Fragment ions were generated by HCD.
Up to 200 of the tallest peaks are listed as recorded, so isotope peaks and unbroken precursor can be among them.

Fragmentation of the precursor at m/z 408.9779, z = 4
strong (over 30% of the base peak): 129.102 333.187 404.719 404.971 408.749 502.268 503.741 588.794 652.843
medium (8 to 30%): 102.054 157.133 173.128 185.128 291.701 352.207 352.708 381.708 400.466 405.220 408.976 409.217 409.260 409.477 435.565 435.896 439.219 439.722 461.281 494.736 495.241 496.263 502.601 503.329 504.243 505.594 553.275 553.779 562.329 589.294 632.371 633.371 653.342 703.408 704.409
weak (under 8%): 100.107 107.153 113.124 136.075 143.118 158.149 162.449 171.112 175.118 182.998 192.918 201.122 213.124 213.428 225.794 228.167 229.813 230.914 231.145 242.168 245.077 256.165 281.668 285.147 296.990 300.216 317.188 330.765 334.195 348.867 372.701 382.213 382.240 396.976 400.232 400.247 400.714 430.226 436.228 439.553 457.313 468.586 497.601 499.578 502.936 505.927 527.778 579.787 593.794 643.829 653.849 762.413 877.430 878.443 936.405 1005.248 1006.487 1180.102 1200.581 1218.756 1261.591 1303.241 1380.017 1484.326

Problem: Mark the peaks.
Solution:
| m/z | ion |
|---|---|
| 175.118 | y1+ |
| 333.187 | y3+ |
| 461.281 | y4+ |
| 231.145 | y4++ |
| 562.329 | y5+ |
| 281.668 | y5++ |
| 317.188 | y6++ |
| 762.413 | y7+ |
| 381.708 | y7++ |
| 877.430 | y8+ |
| 439.219 | y8++ |
| 1006.487 | y9+ |
| 503.741 | y9++ |
| 553.275 | y10++ |
| 588.794 | y11++ |
| 652.843 | y12++ |
| 435.565 | y12+++ |
| 468.586 | y13+++ |
| 502.268 | y14+++ |
| 457.313 | b4+ |
| 372.701 | y7-H2O++ |
| 494.736 | y9-H2O++ |
| 579.787 | y11-H2O++ |
| 643.829 | y12-H2O++ |
| 213.124 | b2-NH3+ |
| 256.165 | b5-NH3++ |
| 527.778 | b10-NH3++ |
| 404.719 | prec-NH3++++ |
| 408.976 | prec++++ |
| 143.118 | int. AV-CO |
| 171.112 | int. AV |
| 173.128 | int. TV-CO |
| 201.122 | int. TV |
| 245.077 | int. ED |
| 430.226 | int. EATK |
| 102.054 | immonium E |
| 382.213 | y7++ 13C |
| 404.971 | prec-NH3++++ 13C |
| 405.220 | prec-NH3++++ 13C2 |
| 435.896 | y12+++ 13C |
| 436.228 | y12+++ 13C2 |
| 439.722 | y8++ 13C |
| 495.241 | y9-H2O++ 13C |
| 502.601 | y14+++ 13C |
| 502.936 | y14+++ 13C2 |
| 504.243 | y9++ 13C |
| 553.779 | y10++ 13C |
| 589.294 | y11++ 13C |
| 653.342 | y12++ 13C |
| 653.849 | y12++ 13C2 |

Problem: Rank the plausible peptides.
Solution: KTVKAVEDEATKGTR
P(correct): 0.99
Alternatives: none

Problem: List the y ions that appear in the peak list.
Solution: y1, y3, y4, y5, y6, y7, y8, y9, y10, y11, y12, y13 and y14.

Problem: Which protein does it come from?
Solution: Talin-1 (TLN1, Q9Y490), residues 2130 to 2144.

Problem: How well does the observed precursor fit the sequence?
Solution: Theoretical m/z 408.9783; mass error -1.1 ppm.